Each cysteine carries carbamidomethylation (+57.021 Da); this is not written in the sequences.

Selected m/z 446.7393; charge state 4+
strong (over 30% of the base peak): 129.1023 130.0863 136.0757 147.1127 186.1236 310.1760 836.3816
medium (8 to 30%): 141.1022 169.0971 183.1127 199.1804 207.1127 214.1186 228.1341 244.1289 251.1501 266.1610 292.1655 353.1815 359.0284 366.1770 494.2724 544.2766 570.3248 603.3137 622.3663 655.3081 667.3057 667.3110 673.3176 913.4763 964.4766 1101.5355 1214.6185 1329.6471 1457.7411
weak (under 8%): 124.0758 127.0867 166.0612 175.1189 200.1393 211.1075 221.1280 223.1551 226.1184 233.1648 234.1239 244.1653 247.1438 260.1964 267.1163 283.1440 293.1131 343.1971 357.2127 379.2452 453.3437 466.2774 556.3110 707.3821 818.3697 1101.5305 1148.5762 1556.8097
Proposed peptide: INVKDIHKYESFYK - near certain
Error: -1.3 ppm | Bond coverage: 11 of 13
Annotated peaks:
y(1)-H2O 129.1023
y(1)-NH3 130.0863
imm Y 136.0757
y(1) 147.1127
internal NV-CO 186.1236
a(2) 200.1393
b(2)-NH3 211.1075
internal NV 214.1186
internal IH-CO 223.1551
b(2) 228.1341
internal KD 244.1289
internal IH 251.1501
internal HK 266.1610
y(2)-H2O 292.1655
internal YE 293.1131
y(2) 310.1760
internal VKD 343.1971
internal KDI 357.2127
internal DIH 366.1770
internal IHK 379.2452
internal KDIH 494.2724
y(4) 544.2766
b(9)^2 556.3110
b(5) 570.3248
y(5)-H2O 655.3081
y(5) 673.3176
y(6)-H2O 818.3697
y(6) 836.3816
y(7) 964.4766
y(8) 1101.5355
y(9) 1214.6185
y(10) 1329.6471
y(11) 1457.7411
y(12) 1556.8097

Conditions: Biological source: Plasmodium falciparum 3D7. The sample: strain: 3D7; genotype: PfMed31 HA-tagged; treatment: bait: PfMed31-HA. Digestion of the proteins employed trypsin. Instrument: Q Exactive.